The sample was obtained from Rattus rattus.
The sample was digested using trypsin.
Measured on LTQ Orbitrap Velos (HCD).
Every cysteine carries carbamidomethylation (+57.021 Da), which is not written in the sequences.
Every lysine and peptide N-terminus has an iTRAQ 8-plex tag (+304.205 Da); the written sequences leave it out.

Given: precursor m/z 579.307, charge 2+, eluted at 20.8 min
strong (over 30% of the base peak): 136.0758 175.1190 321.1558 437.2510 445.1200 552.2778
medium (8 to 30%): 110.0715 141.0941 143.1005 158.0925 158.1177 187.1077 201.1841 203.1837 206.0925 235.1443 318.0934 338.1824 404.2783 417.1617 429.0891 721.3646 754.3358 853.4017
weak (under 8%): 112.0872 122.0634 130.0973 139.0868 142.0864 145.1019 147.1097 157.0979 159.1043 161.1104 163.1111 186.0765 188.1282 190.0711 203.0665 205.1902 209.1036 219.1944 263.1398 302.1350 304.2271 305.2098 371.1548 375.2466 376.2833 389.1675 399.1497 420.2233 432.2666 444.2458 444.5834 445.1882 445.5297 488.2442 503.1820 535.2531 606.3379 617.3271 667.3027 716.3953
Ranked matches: {"VSDDVYR": "very high"}
Modified residues: only the fixed ones; Elemental formula: C43[13C]7H80N13[15N]O17; Explained intensity: 53%; Cleavages seen: 6 of 6; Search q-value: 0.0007; Measured neutral mass: 1156.599 Da; Order not shown by the fragments: none
Peak identities: y1 (175.1190), y2 (338.1824), y3 (437.2510), y4 (552.2778), y5 (667.3027), y6 (754.3358), b1 (404.2783), b3 (606.3379), b4 (721.3646), y1-NH3 (158.0925), y2-NH3 (321.1558), y3-NH3 (420.2233), y4-NH3 (535.2531), a1 (376.2833), internal SD (203.0665), internal VY-CO (235.1443), internal VY (263.1398), internal SDD (318.0934), internal SDDV (417.1617), imm. R-NH3 (112.0872), imm. Y (136.0758), whole tag (305.2098)